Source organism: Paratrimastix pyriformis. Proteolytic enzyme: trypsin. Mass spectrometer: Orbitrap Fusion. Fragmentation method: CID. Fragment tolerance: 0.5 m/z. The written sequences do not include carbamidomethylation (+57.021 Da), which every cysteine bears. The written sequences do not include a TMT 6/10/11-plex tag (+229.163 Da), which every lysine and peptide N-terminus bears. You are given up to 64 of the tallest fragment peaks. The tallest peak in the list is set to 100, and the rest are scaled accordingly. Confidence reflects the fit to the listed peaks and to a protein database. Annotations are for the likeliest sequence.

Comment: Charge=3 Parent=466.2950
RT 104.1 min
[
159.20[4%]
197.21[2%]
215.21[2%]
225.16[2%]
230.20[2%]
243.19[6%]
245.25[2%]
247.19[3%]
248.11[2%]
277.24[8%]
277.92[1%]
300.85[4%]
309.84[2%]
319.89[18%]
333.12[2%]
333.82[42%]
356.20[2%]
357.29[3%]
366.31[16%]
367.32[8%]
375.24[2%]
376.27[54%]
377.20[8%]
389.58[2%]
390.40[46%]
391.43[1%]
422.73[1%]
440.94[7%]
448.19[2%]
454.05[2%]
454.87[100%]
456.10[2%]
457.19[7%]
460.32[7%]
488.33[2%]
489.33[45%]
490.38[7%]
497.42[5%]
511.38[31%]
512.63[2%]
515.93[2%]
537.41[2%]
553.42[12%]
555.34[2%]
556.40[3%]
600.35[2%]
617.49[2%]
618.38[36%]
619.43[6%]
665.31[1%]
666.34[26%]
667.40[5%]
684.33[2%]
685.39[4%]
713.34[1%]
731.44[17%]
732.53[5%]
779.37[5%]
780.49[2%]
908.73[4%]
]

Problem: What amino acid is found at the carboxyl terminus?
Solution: K = lysine.

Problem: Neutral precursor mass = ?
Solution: The expression (m/z − 1.00728) × 3 evaluates to 1395.863 Da.

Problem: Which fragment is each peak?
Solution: y1 (376.27); y2 (489.33); y2^2 (245.25); y3 (618.38); y3^2 (309.84); y4 (731.44); y4^2 (366.31); b2 (553.42); b2^2 (277.24); b3 (666.34); b3^2 (333.82); b4 (779.37); b4^2 (390.40); b5^2 (454.87); b6^2 (511.38); y3-H2O (600.35); y4-H2O^2 (357.29); imm W (159.20); y1+i (377.20); y2+i (490.38); y3+i (619.43); b3+i (667.40); y4+i (732.53); b4+i (780.49)

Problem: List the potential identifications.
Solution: HWLLELK, 99%

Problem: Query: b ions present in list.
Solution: b2, b3, b4, b5 and b6.